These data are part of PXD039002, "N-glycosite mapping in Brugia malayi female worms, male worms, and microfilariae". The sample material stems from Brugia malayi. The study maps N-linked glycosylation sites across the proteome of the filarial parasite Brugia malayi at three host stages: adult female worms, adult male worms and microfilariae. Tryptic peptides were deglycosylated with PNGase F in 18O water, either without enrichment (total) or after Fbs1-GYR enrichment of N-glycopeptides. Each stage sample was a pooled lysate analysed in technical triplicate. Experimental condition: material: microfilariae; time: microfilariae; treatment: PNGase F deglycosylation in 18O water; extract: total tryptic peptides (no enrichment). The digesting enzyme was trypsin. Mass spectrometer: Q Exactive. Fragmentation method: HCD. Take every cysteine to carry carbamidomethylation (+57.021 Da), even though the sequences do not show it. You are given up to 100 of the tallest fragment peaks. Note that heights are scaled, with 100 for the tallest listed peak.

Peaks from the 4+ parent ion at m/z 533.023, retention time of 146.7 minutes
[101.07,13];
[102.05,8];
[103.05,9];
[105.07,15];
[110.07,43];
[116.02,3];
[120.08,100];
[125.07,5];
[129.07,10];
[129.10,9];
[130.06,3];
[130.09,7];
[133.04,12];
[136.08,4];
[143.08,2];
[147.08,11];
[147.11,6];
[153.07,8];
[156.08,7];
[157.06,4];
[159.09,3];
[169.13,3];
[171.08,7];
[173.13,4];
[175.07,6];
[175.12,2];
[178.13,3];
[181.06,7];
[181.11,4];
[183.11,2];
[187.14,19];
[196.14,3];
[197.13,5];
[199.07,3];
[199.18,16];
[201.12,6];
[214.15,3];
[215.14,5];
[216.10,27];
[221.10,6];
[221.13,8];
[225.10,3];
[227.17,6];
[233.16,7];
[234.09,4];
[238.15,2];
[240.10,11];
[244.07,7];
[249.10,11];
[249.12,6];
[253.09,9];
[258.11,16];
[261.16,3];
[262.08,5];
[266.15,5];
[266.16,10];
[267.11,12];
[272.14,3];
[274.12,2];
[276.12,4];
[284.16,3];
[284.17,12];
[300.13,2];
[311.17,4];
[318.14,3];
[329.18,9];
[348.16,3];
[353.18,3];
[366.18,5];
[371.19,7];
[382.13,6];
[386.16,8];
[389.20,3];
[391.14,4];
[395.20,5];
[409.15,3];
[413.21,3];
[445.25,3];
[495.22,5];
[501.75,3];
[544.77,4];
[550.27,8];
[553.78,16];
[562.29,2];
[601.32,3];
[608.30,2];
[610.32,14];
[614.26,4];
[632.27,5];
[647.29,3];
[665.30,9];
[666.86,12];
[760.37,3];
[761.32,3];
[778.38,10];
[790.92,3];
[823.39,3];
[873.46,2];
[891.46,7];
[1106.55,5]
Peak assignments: y1 at 147.11, y2 at 284.17, y3 at 413.21, y4 at 550.27, y5 at 665.30, y6 at 778.38, y7 at 891.46, y9 at 1106.55, y9^2 at 553.78, y10^2 at 610.32, y11^2 at 666.86, y13^2 at 790.92, b2 at 175.07, b3 at 276.12, b4 at 389.20, y1-H2O at 129.10, y1-NH3 at 130.09, y2-H2O at 266.16, y3-H2O at 395.20, y5-H2O at 647.29, y6-H2O at 760.37, y7-H2O at 873.46, y8-NH3^2 at 501.75, y9-H2O^2 at 544.77, y10-H2O^2 at 601.32, b2-H2O at 157.06, b3-H2O at 258.11, b4-H2O at 371.19, b6-H2O at 632.27, a2 at 147.08, int. IS-CO at 173.13, int. IS-H2O at 183.11, int. TI-CO at 187.14, int. TI-H2O at 197.13, int. LI-CO at 199.18, int. IS at 201.12, int. TI at 215.14, int. SQ at 216.10, int. TF-CO at 221.13, int. DH-CO at 225.10, int. LI at 227.17, int. FL-CO at 233.16, int. CT-CO at 234.09, int. CT-H2O at 244.07, int. HE-H2O at 249.10, int. TF at 249.12, int. DH at 253.09, int. FL at 261.16, int. CT at 262.08, int. HE at 267.11, int. IC at 274.12, int. ISQ-H2O at 311.17, int. ISQ at 329.18, int. LDH at 366.18, int. DHE at 382.13, int. CTF-H2O at 391.14, int. CTF at 409.15, int. LDHE at 495.22, Q immonium at 101.07, E immonium at 102.05, H immonium at 110.07, F immonium at 120.08, C(cam) immonium at 133.04
Interpretation: SSTICTFLISQLLDHEHK
Probability: 99%
Chemical formula: C93H149N25O30S | Theoretical neutral mass: 2128.0623 Da | Cleavages seen: 14 of 17 | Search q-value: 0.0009 | Specificity: one end was not made by the enzyme | Residues the ladder does not order: T6-F7, S10-Q11